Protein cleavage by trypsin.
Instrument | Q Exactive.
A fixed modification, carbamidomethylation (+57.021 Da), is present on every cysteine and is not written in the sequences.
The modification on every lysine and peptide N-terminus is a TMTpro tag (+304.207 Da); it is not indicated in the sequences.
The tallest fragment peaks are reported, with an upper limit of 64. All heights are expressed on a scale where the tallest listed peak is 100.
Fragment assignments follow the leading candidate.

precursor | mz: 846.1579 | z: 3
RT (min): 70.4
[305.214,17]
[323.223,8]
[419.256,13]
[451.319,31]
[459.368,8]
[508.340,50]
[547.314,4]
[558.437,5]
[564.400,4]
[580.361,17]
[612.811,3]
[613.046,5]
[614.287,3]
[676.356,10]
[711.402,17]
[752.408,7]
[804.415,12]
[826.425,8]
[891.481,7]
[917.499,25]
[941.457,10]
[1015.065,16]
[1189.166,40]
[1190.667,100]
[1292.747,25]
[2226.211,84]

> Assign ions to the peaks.
m/z 305.21: tag ion
m/z 419.26: b1
m/z 451.32: y1
m/z 508.34: y2
m/z 547.31: b2
m/z 676.36: b3
m/z 752.41: y4
m/z 804.42: b4
m/z 891.48: y5-NH3
m/z 917.50: b5
m/z 1015.07: b15++
m/z 1292.75: y9

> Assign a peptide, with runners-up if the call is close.
NQEQLLTLASILREDGK
P(correct): 99%

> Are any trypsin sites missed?
The number of missed sites is 1: after R13.